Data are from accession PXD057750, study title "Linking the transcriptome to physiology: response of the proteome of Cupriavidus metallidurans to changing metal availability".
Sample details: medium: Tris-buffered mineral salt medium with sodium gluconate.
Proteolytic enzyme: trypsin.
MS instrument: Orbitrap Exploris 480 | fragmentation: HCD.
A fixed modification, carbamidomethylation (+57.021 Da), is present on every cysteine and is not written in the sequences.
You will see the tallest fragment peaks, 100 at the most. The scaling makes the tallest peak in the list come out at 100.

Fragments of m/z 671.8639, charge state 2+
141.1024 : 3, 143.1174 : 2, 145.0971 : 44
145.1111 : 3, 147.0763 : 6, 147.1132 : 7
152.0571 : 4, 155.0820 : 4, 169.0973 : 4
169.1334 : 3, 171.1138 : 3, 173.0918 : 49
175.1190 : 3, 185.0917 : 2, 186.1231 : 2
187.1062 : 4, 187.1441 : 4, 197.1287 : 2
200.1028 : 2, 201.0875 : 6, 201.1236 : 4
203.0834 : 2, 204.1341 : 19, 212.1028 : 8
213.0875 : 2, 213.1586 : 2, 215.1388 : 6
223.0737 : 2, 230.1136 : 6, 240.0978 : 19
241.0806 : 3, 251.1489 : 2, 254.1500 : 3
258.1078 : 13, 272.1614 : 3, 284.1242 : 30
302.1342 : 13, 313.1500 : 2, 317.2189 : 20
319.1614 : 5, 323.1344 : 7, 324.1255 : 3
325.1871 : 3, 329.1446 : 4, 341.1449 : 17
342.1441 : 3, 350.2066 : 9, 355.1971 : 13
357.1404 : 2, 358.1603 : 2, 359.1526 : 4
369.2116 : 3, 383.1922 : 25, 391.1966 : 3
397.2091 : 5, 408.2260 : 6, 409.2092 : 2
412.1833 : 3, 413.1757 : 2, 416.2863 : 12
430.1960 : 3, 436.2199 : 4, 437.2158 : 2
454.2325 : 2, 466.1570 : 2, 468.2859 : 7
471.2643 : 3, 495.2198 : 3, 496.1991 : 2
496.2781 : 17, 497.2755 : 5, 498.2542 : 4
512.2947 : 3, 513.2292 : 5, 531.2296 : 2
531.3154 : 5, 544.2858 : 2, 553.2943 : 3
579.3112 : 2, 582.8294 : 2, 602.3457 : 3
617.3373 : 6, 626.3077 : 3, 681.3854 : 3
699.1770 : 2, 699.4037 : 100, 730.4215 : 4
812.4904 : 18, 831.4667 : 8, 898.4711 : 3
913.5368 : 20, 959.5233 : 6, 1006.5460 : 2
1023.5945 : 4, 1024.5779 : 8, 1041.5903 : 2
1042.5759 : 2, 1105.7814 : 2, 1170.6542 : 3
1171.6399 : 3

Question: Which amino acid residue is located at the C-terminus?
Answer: Lysine, i.e. K.

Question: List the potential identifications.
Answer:
- TAEQTLPADVLGK - 99%

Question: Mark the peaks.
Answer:
internal PA-CO 141.1024
a2 145.0971
y1 147.1132
b2-H2O 155.0820
internal PA 169.0973
b2 173.0918
y2-H2O 186.1231
y2-NH3 187.1062
internal TL-CO 187.1441
internal TL-H2O 197.1287
internal AE 201.0875
y2 204.1341
internal QT-H2O 212.1028
internal VL 213.1586
internal TL 215.1388
internal QT 230.1136
internal EQ-H2O 240.0978
internal EQ 258.1078
b3-H2O 284.1242
b3 302.1342
y3 317.2189
internal AEQ 329.1446
y7^2 350.2066
internal PADV 383.1922
internal LPAD 397.2091
b4-H2O 412.1833
y4 416.2863
b4 430.1960
internal PADVL 496.2781
y10-H2O^2 512.2947
b5-H2O 513.2292
y5 531.3154
y6 602.3457
b6-H2O 626.3077
y7-H2O 681.3854
y7 699.4037
y8 812.4904
y9 913.5368
y10-H2O 1023.5945
y10-NH3 1024.5779
y10 1041.5903
y11 1170.6542
Likely interfering peptide: VATLQTLGGSGALR (2+), giving b2 171.1138, y1 175.1190, b3 272.1614, y7 617.3373, y8 730.4215, y9 831.4667, y10 959.5233